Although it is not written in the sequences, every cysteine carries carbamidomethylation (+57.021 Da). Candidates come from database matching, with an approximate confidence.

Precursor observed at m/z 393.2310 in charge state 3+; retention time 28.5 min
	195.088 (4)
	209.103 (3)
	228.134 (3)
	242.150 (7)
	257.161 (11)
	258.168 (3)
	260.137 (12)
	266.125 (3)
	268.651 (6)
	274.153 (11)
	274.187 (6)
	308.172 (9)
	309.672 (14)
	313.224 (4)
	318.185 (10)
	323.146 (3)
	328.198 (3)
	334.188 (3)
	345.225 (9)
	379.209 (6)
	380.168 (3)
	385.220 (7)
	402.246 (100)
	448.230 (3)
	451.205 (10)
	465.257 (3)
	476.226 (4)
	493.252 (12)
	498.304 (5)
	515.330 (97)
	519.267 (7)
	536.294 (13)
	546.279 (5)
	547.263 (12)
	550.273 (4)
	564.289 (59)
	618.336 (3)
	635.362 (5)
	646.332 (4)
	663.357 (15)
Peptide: LGHANAVLGAVR, probability 99%
Calculated monoisotopic mass: 1176.6727 Da
Mass error: -1.3 ppm
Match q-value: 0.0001
Protein match: t-SNARE coiled-coil homology domain-containing protein (CTHT_0062890, G0SE89)
Protein positions: 239-250
Organism: Chaetomium thermophilum
Observed mass: 1176.671 Da
Annotation: y2+ = 274.187 | y3+ = 345.225 | y4+ = 402.246 | y5+ = 515.330 | y5++ = 258.168 | b3+ = 308.172 | b4+ = 379.209 | b5+ = 493.252 | b6+ = 564.289 | b7+ = 663.357 | y2-NH3+ = 257.161 | y3-NH3+ = 328.198 | y4-NH3+ = 385.220 | y5-NH3+ = 498.304 | b5-NH3+ = 476.226 | b6-H2O+ = 546.279 | b6-NH3+ = 547.263 | b7-NH3+ = 646.332 | a5+ = 465.257 | a6+ = 536.294 | a7+ = 635.362 | internal GH = 195.088 | internal HA = 209.103 | internal GAV = 228.134 | internal LGA = 242.150 | internal GHA = 266.125 | internal HAN = 323.146 | internal GHAN = 380.168

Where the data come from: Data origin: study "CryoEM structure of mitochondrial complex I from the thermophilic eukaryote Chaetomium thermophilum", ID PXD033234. The material is from Thermochaetoides thermophila. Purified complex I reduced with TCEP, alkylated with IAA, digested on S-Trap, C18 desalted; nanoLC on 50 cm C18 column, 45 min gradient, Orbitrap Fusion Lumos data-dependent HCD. Sample details: material: purified mitochondrial complex I. Proteins were proteolysed with trypsin. For these measurements the instrument was Orbitrap Fusion Lumos and fragmentation was done by HCD.